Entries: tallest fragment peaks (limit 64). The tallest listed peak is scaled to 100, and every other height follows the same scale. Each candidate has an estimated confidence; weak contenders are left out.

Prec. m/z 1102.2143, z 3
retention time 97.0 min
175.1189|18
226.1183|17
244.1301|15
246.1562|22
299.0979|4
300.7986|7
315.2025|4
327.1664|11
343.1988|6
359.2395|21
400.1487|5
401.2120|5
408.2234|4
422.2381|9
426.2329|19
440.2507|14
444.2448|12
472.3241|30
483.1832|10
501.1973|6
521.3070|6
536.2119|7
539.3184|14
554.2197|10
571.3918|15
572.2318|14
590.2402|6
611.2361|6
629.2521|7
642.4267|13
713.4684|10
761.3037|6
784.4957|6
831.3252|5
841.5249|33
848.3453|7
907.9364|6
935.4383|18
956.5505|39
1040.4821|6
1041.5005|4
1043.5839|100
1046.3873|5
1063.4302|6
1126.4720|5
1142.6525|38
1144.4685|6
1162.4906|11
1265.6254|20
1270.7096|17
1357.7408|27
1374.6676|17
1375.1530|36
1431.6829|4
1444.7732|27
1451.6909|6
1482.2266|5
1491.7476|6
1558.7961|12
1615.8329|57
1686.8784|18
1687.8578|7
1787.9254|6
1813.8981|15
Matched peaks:
* 175.12 = y1 +R
* 401.21 = y3 +PE
* 1040.48 = y8
* 1265.63 = y10 +PK
* 1451.69 = y11 +W
* 1813.90 = y14 +PQH
* 1374.67 = y22++
* 244.13 = b3 +GSV
* 343.20 = b4 +V
* 444.24 = b5 +T
* 1491.75 = b14
* 226.12 = b3-H2O
* 426.23 = b5-H2O
* 539.32 = b6-H2O
* 1375.15 = b24-H2O++
* 315.20 = a4
Match: GSVVTIPTYALHHDPQHWPKPEEFHPER - 0.90
PTMs: none; Formula: C152H218N42O42; Explained intensity: 23%; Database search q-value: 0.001; Protein's organism: Rattus norvegicus

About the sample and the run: organism=Rattus norvegicus. Sample conditions: strain: Sprague-Dawley; material: liver; treatment: none (standard diet alone); dose: 0 mg/kg body weight; medium: standard diet; time: 12 weeks. Proteolysis: trypsin. Fragment spectra were generated by HCD and measured on Q Exactive.